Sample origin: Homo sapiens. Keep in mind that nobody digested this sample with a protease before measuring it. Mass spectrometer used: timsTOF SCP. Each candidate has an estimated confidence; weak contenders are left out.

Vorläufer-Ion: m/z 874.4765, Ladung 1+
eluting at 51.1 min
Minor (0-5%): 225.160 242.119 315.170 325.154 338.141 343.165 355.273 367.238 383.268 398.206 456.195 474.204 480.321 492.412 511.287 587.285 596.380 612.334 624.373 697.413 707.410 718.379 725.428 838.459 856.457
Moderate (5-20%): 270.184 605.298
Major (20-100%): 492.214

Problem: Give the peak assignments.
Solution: y(3) +STM 338.141, y(5) +PG 492.214, y(6) +L 605.298, y(7) +L 718.379, b(3) +GVL 270.184, b(4) +L 383.268, b(5) +P 480.321, b(7) +GS 624.373, b(8) +T 725.428, y(5)-H2O 474.204, y(6)-H2O 587.285, b(8)-H2O 707.410, a(4) 355.273, a(7) 596.380, parent-H2O 856.457, internal-PGS 242.119, internal-PGST 343.165

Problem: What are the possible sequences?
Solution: GVLLPGSTM
Confidence: 0.99

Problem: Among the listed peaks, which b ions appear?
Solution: b3, b4, b5, b7 and b8.

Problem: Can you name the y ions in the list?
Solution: y3, y5, y6 and y7.